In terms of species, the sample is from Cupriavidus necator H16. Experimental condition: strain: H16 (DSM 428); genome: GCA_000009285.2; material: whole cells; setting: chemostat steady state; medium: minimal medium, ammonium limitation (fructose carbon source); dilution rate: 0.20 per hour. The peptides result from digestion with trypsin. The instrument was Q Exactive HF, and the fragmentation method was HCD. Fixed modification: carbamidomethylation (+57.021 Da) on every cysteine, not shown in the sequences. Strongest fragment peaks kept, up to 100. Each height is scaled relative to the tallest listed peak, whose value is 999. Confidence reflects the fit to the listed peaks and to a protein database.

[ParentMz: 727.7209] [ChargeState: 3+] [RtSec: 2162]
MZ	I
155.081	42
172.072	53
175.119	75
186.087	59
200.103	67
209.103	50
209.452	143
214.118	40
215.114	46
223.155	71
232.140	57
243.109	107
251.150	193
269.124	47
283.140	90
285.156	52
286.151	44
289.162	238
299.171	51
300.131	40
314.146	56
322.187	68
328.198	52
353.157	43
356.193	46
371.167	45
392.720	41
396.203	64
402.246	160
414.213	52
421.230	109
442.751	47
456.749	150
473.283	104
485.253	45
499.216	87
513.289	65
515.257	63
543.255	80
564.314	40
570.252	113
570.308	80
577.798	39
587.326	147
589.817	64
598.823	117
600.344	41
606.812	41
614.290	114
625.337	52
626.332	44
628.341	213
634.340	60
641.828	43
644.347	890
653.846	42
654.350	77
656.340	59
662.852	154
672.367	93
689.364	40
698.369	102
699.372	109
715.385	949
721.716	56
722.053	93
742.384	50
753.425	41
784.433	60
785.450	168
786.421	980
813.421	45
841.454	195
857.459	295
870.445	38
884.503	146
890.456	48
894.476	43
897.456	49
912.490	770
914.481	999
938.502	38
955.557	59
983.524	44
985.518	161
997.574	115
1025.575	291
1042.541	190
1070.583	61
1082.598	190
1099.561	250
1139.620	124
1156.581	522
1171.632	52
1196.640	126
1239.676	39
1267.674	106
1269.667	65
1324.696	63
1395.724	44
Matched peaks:
175.12,y1
232.14,y2
289.16,y3
402.25,y4
473.28,y5
587.33,y6
644.35,y7
715.39,y8
786.42,y9
857.46,y10
914.48,y11
985.52,y12
1042.54,y13
1099.56,y14
1156.58,y15
1269.67,y16
699.37,y18 2+
286.15,b2
515.26,b5
628.34,b6
784.43,b8
392.72,b8 2+
841.45,b9
421.23,b9 2+
912.49,b10
456.75,b10 2+
1025.58,b11
513.29,b11 2+
1082.60,b12
1139.62,b13
570.31,b13 2+
1196.64,b14
598.82,b14 2+
1267.67,b15
634.34,b15 2+
1324.70,b16
662.85,b16 2+
1395.72,b17
698.37,b17 2+
890.46,b22 2+
215.11,y2-NH3
897.46,y11-NH3
269.12,b2-NH3
894.48,b10-H2O
589.82,b14-H2O 2+
625.34,b15-H2O 2+
653.85,b16-H2O 2+
689.36,b17-H2O 2+
600.34,a6
997.57,a11
1239.68,a15
721.72,prec-H2O 3+
172.07,internal-GN
186.09,internal-NA
200.10,internal-AGA
214.12,internal-VGG
243.11,internal-AGN
285.16,internal-VGGA
299.17,internal-NAL
314.15,internal-AAGN
356.19,internal-GNAL
722.05,prec-H2O 3+ isotope
Proposed peptide: ERTGAIVGGALGGGAGAAAGNALGGR
P(correct): 0.98
Also possible: none
Molecular formula: C89H153N33O31
From protein: Glycine zipper domain-containing protein (H16_B2026, Q0JZL6)
Location: 73-98
Protein's organism: Cupriavidus necator